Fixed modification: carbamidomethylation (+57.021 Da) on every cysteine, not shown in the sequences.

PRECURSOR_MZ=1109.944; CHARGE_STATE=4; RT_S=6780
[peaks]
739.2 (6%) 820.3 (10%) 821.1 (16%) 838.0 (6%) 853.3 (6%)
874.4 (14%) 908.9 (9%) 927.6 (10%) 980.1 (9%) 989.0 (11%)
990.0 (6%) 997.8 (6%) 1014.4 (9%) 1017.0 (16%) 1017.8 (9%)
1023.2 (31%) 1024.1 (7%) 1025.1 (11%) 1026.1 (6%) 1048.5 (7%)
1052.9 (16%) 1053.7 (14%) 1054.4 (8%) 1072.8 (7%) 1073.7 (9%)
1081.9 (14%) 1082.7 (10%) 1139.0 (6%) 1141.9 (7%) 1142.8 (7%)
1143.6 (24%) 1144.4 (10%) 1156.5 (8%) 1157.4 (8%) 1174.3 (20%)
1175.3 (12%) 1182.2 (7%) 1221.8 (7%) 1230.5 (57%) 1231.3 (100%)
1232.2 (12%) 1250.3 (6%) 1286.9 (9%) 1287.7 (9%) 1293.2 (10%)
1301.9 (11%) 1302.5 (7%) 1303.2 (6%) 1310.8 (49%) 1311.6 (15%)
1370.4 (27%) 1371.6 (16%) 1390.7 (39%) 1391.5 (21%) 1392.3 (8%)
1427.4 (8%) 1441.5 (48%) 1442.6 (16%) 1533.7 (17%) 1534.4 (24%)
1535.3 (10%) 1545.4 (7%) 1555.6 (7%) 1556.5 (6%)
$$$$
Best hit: DIGCDQHTSCPVGQTCCPSLGGSWACCQLPHAVCCEDR at M+1, favoured; alternatively DIGCDQHTSCPVGQTCCPSLGGSWACCQ[Deamidated]LPHAVCCEDR, outside chance
Source protein: Progranulin (GRN, P28799)
Location: 441-478
Organism: Homo sapiens
Measured neutral mass: 4435.747 Da (M+1 peak)
Marked peaks, taking the likeliest candidate: 739.2 is y5; 1143.6 is y9; 1081.9 is y18^2; 1182.2 is y20^2; 1230.5 is y21^2; 1310.8 is y22^2; 1390.7 is y23^2; 1441.5 is y24^2; 1533.7 is y26^2; 1023.2 is y26^3; 1014.4 is b9; 1174.3 is b10; 1370.4 is b12; 1427.4 is b13; 1555.6 is b14; 908.9 is b16^2; 989.0 is b17^2; 1144.4 is y9 isotope; 1175.3 is b10 isotope; 1371.6 is b12 isotope; 1556.5 is b14 isotope

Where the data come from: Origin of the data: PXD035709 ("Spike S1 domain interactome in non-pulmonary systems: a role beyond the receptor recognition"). The sample under study is from Homo sapiens. Proteolysis was carried out with trypsin. Tandem mass spectra were obtained on LTQ by means of CID fragmentation. Fragment masses are of low resolution, good to about 0.5 m/z.